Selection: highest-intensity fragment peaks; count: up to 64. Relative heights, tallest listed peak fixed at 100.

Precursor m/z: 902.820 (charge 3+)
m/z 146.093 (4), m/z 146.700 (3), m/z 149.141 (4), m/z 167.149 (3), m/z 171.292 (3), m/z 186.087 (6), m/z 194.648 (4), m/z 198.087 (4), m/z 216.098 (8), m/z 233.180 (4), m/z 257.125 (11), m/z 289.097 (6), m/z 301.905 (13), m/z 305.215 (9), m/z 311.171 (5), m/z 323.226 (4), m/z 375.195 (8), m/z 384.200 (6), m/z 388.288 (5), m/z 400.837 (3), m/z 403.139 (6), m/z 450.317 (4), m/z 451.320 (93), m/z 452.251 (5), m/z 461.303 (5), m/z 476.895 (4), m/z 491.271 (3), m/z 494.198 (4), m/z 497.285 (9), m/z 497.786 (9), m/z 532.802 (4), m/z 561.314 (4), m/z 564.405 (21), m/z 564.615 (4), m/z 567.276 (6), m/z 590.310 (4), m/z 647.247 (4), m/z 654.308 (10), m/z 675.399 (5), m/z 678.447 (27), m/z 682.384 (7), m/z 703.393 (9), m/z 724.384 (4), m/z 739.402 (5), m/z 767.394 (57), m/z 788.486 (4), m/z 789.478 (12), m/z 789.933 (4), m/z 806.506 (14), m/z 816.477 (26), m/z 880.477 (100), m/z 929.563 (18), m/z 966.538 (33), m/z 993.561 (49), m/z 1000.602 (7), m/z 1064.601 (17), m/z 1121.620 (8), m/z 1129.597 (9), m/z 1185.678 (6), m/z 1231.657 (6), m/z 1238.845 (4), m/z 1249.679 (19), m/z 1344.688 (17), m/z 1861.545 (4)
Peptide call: [TMTpro]-M[Oxidation]DSLLIAGQINTYC[Carbamidomethyl]QNIK[TMTpro] [0.99]
Mods: a TMTpro tag on the N-terminus, oxidation on M1, carbamidomethylation on C14 and a TMTpro tag on K18
Formula: C105[13C]14H198N26[15N]4O36S2
Calculated monoisotopic mass: 2705.4378 Da
Bonds covered: 16 of 17
Residues the ladder does not order: N11-T12
Assigned peaks:
m/z 146.093 (4) [none], m/z 146.700 (3) [none], m/z 149.141 (4) [none], m/z 167.149 (3) [none], m/z 171.292 (3) [none], m/z 186.087 (6) [internal GQ], m/z 194.648 (4) [none], m/z 198.087 (4) [internal NT-H2O], m/z 216.098 (8) [internal NT], m/z 233.180 (4) [none], m/z 257.125 (11) [internal AGQ], m/z 289.097 (6) [internal C[Carbamidomethyl]Q], m/z 301.905 (13) [none], m/z 305.215 (9) [tag ion], m/z 311.171 (5) [none], m/z 323.226 (4) [none], m/z 375.195 (8) [none], m/z 384.200 (6) [none], m/z 388.288 (5) [none], m/z 400.837 (3) [none], m/z 403.139 (6) [internal C[Carbamidomethyl]QN], m/z 450.317 (4) [none], m/z 451.320 (93) [y1], m/z 452.251 (5) [b1], m/z 461.303 (5) [none], m/z 476.895 (4) [none], m/z 491.271 (3) [none], m/z 494.198 (4) [none], m/z 497.285 (9) [none], m/z 497.786 (9) [none], m/z 532.802 (4) [none], m/z 561.314 (4) [none], m/z 564.405 (21) [y2], m/z 564.615 (4) [none], m/z 567.276 (6) [b2], m/z 590.310 (4) [b3-CH4SO], m/z 647.247 (4) [none], m/z 654.308 (10) [b3], m/z 675.399 (5) [none], m/z 678.447 (27) [y3], m/z 682.384 (7) [none], m/z 703.393 (9) [b4-CH4SO], m/z 724.384 (4) [none], m/z 739.402 (5) [a4], m/z 767.394 (57) [b4], m/z 788.486 (4) [none], m/z 789.478 (12) [y4-NH3], m/z 789.933 (4) [none], m/z 806.506 (14) [y4], m/z 816.477 (26) [b5-CH4SO], m/z 880.477 (100) [b5], m/z 929.563 (18) [b6-CH4SO], m/z 966.538 (33) [y5], m/z 993.561 (49) [b6], m/z 1000.602 (7) [b7-CH4SO], m/z 1064.601 (17) [b7], m/z 1121.620 (8) [b8], m/z 1129.597 (9) [y6], m/z 1185.678 (6) [b9-CH4SO], m/z 1231.657 (6) [none], m/z 1238.845 (4) [none], m/z 1249.679 (19) [b9], m/z 1344.688 (17) [y8], m/z 1861.545 (4) [none]

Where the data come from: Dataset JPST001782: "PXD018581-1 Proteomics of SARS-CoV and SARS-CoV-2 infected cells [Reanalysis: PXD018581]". Experimental condition: organism: Homo sapiens; strain: H1299; material: cells. Digestion: trypsin. Spectrometer: Q Exactive HF-X.